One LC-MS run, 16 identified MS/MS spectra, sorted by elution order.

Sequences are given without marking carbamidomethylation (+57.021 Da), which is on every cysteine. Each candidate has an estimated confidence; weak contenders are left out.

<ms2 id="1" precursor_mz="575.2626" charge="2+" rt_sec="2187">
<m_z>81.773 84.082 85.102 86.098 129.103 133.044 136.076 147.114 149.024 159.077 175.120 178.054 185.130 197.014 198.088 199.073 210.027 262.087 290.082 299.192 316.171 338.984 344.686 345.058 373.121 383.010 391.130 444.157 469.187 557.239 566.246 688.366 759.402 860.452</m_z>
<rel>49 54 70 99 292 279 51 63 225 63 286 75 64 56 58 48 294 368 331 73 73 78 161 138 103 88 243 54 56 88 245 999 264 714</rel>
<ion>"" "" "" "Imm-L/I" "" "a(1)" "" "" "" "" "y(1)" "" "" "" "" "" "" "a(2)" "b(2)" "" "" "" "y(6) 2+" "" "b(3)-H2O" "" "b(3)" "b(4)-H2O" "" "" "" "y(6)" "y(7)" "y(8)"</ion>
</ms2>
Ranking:
#1 CETAPSEISR: probable
Chemical formula: C45H76N14O19S | Calculated mass: 1148.5132 Da | Error: -2.2 ppm | Matched intensity: 63% | Cleavages seen: 4 of 9

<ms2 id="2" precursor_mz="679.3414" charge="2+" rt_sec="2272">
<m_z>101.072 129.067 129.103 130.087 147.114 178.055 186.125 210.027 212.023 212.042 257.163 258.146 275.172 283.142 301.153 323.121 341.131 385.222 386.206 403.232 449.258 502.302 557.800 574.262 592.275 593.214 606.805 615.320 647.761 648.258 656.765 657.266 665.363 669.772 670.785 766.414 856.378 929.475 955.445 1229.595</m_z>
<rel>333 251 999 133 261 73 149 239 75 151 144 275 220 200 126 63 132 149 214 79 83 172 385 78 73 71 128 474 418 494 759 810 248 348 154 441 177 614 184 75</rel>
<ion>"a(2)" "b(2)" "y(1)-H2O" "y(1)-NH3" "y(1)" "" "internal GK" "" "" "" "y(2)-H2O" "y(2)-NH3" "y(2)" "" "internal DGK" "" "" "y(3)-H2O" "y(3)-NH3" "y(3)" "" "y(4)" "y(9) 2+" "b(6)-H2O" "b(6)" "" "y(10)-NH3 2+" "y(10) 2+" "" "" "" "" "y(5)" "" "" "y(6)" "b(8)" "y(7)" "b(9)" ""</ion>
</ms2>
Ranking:
#1 GADGKYTYVQQK: secure
Chemical formula: C60H92N16O20 | Calculated mass: 1356.6674 Da | Error: +0.6 ppm | Matched intensity: 60% | Cleavages seen: 9 of 11

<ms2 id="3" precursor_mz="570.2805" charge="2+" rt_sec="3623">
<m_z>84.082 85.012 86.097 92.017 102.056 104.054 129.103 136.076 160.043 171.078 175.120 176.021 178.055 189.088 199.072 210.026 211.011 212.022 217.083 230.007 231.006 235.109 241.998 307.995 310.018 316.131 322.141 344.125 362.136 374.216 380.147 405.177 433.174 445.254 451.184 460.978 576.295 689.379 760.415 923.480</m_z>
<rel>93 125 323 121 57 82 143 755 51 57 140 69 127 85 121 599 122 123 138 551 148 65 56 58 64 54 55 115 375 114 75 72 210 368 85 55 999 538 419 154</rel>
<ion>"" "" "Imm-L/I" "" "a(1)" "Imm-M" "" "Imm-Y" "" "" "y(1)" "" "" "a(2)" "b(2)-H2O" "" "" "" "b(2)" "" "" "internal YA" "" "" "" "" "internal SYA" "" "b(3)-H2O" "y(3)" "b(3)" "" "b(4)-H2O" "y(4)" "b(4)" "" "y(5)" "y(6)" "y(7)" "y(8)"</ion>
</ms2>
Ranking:
#1 ESYAIMAAQR: secure
Chemical formula: C48H78N14O16S | Calculated mass: 1138.5441 Da | Error: +2.1 ppm | Matched intensity: 65% | Cleavages seen: 7 of 9

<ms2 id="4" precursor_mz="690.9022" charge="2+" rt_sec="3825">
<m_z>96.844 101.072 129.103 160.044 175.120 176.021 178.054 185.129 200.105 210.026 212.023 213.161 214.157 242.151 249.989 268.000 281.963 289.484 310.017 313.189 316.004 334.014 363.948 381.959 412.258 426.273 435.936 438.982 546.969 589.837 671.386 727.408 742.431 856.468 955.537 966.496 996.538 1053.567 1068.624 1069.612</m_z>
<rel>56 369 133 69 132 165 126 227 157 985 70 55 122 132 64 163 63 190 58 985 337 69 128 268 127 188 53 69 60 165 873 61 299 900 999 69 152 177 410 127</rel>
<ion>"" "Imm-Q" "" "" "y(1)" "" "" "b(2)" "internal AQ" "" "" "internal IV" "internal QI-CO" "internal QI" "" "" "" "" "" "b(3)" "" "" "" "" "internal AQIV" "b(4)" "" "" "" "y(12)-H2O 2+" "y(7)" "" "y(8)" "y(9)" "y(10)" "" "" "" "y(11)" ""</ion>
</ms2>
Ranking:
#1 IAQIVNAPAASVAR: secure
Chemical formula: C60H105N19O18 | Calculated mass: 1379.7885 Da | Error: +1.0 ppm | Matched intensity: 62% | Cleavages seen: 7 of 13

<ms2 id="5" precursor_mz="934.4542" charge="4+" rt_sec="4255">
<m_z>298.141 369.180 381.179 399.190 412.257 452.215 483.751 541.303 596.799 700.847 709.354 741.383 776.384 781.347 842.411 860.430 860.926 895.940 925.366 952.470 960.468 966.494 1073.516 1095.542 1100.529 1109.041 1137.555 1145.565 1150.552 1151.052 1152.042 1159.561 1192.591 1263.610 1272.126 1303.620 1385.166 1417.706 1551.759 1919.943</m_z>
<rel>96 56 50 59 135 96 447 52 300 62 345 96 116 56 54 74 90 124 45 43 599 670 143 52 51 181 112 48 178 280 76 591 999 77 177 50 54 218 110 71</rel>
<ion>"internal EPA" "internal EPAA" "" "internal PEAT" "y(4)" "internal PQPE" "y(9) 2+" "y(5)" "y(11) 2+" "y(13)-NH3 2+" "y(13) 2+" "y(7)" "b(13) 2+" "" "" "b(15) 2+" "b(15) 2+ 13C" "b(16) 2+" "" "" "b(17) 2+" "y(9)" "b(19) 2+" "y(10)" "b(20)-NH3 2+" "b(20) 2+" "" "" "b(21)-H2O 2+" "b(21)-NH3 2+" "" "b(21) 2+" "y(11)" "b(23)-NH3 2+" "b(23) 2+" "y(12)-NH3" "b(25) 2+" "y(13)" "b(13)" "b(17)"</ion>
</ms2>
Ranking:
#1 KREPAAEQQQQEQPAAEPEATPQPEPQAEEPAPK: probable
Chemical formula: C158H248N46O59 | Calculated mass: 3733.7820 Da | Error: +1.5 ppm | Matched intensity: 93% | Cleavages seen: 13 of 33

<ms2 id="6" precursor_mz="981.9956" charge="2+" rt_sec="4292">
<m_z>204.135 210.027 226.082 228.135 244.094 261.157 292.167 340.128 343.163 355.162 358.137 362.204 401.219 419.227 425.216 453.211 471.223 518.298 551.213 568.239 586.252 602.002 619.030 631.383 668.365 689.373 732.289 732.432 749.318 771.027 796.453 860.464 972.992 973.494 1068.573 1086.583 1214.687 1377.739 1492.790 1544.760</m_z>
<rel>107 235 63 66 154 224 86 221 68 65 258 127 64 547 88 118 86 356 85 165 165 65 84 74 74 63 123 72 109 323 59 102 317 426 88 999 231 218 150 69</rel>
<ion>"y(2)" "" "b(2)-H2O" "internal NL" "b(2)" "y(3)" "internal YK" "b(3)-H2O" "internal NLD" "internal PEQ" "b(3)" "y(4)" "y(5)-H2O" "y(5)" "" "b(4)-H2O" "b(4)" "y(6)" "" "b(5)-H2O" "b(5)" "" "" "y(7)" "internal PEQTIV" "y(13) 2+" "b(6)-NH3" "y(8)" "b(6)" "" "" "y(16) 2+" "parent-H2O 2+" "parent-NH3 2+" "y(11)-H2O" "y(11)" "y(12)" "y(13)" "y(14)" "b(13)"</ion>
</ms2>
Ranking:
#1 ENNLDYKPEQTIVGTGGK: secure
Chemical formula: C84H135N23O31 | Calculated mass: 1961.9694 Da | Error: +3.7 ppm | Matched intensity: 87% | Cleavages seen: 13 of 17

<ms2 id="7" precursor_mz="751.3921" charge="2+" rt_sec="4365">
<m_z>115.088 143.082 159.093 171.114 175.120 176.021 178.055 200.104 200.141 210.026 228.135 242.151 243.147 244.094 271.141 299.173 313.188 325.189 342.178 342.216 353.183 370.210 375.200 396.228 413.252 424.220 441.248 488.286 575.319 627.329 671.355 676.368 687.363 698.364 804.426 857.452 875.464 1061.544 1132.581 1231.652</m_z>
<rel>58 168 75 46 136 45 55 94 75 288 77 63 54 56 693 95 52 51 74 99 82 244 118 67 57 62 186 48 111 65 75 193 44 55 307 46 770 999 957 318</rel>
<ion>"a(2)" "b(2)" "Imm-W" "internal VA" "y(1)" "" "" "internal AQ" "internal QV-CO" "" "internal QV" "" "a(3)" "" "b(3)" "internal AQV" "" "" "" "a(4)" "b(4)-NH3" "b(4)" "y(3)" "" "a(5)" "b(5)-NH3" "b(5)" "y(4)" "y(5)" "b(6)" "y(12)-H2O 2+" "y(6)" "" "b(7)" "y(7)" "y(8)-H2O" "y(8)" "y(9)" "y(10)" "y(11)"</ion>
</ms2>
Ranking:
#1 AAQVAWAQTSIAER: secure
Chemical formula: C65H104N20O21 | Calculated mass: 1500.7685 Da | Error: +0.8 ppm | Matched intensity: 89% | Cleavages seen: 11 of 13

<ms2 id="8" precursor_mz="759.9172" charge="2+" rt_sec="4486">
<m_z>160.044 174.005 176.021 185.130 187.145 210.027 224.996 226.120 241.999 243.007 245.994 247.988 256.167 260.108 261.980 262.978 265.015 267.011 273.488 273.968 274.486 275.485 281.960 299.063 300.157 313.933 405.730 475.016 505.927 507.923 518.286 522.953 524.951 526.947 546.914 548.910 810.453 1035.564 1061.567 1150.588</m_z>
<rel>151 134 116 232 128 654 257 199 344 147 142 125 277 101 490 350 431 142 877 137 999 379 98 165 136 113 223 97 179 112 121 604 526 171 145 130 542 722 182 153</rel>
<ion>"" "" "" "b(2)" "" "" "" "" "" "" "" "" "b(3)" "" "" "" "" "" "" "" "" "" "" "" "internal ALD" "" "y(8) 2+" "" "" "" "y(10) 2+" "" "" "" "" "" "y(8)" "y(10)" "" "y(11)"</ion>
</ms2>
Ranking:
#1 LAALDPQPPAAVAER: probable
Chemical formula: C67H111N19O21 | Calculated mass: 1517.8202 Da | Error: -0.2 ppm | Matched intensity: 21% | Cleavages seen: 5 of 14

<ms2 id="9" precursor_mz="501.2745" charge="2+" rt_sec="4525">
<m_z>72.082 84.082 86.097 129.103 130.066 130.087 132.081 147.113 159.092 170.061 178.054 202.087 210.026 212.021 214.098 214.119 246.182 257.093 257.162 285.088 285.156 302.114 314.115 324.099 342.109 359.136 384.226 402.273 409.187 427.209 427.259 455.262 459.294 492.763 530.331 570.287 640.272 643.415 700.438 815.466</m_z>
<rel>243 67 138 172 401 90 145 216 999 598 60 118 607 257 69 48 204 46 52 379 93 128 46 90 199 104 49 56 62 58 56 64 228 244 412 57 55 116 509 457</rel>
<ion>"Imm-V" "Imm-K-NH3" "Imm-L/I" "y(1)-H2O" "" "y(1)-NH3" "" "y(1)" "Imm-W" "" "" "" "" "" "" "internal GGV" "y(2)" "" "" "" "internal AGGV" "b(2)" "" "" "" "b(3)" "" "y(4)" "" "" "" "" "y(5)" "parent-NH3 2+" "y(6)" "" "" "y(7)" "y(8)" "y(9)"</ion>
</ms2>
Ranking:
#1 WDGLAGGVVK: secure
Chemical formula: C46H72N12O13 | Calculated mass: 1000.5342 Da | Error: +0.3 ppm | Matched intensity: 57% | Cleavages seen: 8 of 9

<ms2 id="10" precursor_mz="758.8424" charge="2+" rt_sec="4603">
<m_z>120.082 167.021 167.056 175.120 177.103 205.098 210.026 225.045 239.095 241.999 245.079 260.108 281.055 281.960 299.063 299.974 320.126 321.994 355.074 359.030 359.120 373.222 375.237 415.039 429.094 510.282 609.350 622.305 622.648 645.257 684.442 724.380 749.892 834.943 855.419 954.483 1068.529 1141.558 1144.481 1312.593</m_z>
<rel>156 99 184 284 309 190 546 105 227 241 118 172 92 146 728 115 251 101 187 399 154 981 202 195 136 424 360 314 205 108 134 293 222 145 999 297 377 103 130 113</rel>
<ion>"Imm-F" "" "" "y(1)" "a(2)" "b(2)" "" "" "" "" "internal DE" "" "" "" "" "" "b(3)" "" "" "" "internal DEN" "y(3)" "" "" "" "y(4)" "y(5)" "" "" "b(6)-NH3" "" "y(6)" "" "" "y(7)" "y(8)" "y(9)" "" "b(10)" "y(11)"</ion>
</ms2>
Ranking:
#1 GFDENVMDVHPTR: probable
Chemical formula: C64H97N19O22S | Calculated mass: 1515.6776 Da | Error: -4.9 ppm | Matched intensity: 53% | Cleavages seen: 10 of 12

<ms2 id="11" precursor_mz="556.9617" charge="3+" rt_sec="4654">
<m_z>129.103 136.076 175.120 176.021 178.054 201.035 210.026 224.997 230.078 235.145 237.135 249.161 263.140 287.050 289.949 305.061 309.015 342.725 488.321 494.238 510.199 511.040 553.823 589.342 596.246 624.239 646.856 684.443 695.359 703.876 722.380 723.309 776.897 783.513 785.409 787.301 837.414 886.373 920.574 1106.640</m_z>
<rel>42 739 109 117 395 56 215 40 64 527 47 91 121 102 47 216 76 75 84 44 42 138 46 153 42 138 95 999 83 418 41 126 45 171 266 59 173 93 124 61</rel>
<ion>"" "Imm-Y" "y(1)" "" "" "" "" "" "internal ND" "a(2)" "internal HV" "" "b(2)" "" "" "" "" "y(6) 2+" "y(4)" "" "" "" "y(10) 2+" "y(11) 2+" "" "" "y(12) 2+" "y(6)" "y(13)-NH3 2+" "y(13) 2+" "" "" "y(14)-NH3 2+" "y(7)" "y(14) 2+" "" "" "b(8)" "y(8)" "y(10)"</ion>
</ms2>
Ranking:
#1 VYNDAGEHVPVTVLR: secure
Chemical formula: C74H117N21O23 | Calculated mass: 1667.8631 Da | Error: +0.1 ppm | Matched intensity: 66% | Cleavages seen: 10 of 14

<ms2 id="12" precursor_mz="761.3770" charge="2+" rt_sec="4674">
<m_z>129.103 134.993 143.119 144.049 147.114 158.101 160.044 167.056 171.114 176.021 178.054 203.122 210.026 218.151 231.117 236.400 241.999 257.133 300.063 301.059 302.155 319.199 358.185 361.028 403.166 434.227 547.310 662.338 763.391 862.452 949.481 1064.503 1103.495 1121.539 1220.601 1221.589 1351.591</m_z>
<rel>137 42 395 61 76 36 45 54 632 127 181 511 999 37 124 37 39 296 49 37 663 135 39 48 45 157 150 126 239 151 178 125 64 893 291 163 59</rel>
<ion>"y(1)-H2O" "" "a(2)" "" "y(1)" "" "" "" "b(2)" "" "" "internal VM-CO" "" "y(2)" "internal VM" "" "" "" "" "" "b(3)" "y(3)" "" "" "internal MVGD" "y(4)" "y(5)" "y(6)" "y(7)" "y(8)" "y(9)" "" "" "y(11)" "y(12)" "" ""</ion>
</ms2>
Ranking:
#1 AVMVGDSVTDIDTAK: secure
Chemical formula: C63H108N16O25S | Calculated mass: 1520.7392 Da | Error: +0.1 ppm | Matched intensity: 66% | Cleavages seen: 12 of 14

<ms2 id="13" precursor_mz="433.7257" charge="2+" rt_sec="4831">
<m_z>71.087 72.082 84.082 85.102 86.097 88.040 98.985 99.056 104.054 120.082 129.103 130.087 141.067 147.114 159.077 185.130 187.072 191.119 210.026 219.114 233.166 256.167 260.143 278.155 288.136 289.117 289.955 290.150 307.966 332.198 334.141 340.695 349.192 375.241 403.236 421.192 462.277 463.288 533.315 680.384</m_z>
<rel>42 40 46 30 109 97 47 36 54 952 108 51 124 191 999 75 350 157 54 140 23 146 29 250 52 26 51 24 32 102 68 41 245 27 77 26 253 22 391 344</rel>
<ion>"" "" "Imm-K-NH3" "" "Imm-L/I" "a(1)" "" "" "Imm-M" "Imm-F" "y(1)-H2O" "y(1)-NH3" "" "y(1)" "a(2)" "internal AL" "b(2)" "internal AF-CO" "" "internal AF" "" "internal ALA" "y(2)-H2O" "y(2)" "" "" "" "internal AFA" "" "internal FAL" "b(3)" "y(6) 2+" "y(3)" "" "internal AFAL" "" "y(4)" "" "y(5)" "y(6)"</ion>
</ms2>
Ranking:
#1 DAFALAMK: secure
Chemical formula: C39H63N9O11S | Calculated mass: 865.4368 Da | Error: +0.1 ppm | Matched intensity: 89% | Cleavages seen: 6 of 7

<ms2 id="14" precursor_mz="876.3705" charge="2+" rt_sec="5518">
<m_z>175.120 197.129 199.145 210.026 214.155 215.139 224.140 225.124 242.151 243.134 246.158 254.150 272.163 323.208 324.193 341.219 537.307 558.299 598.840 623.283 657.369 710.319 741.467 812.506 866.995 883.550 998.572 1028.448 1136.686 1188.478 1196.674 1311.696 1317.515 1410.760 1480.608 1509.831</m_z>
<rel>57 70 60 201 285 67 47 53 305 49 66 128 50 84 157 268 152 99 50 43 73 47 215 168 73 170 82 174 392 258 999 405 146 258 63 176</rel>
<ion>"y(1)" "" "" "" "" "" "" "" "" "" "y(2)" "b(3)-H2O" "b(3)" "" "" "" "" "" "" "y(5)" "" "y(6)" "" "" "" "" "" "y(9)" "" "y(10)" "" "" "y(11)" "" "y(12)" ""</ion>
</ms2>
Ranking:
#1 LSAYECGFNSFDDAR: secure
Chemical formula: C75H106N20O27S | Calculated mass: 1750.7257 Da | Error: +0.4 ppm | Matched intensity: 17% | Cleavages seen: 8 of 14
Further peaks fit a co-eluting peptide: QIVVDPTGEAPGTIVVR, charge 2, m/z 875.99; its peaks: b(2) 242.151, b(3) 341.219, y(7) 741.467, y(8) 812.506, y(10) 998.572, y(12) 1196.674, y(13) 1311.696, y(14) 1410.760, y(15) 1509.831

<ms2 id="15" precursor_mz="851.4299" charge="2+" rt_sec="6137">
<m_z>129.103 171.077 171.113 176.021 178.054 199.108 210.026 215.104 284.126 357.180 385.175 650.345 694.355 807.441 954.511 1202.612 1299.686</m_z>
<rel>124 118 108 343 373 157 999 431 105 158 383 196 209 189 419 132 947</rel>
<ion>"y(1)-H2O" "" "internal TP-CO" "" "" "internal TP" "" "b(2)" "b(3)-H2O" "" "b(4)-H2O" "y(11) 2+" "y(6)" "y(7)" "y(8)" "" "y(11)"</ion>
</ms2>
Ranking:
#1 VDSTPTFFINGNVYK: probable
Chemical formula: C79H116N18O24 | Calculated mass: 1700.8410 Da | Error: +2.5 ppm | Matched intensity: 61% | Cleavages seen: 5 of 14

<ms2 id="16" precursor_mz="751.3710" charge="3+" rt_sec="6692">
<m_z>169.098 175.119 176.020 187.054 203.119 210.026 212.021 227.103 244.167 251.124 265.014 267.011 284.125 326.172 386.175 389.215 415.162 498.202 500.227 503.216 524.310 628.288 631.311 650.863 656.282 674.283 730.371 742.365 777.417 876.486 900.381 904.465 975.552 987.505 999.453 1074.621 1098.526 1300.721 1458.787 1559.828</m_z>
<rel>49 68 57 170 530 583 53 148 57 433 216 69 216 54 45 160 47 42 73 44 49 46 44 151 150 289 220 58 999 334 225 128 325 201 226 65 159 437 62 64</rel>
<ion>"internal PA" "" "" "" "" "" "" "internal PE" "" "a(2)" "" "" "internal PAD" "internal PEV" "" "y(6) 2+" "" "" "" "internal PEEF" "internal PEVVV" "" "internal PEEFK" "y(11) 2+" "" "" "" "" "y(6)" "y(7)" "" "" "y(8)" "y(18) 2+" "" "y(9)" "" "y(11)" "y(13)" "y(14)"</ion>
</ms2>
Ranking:
#1 FMPADMTSAPEVVVPEEFKK: probable
Chemical formula: C102H158N22O31S2 | Calculated mass: 2251.0905 Da | Error: +0.3 ppm | Matched intensity: 52% | Cleavages seen: 8 of 19

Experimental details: The sample was digested using trypsin. Spectra were acquired on Q Exactive.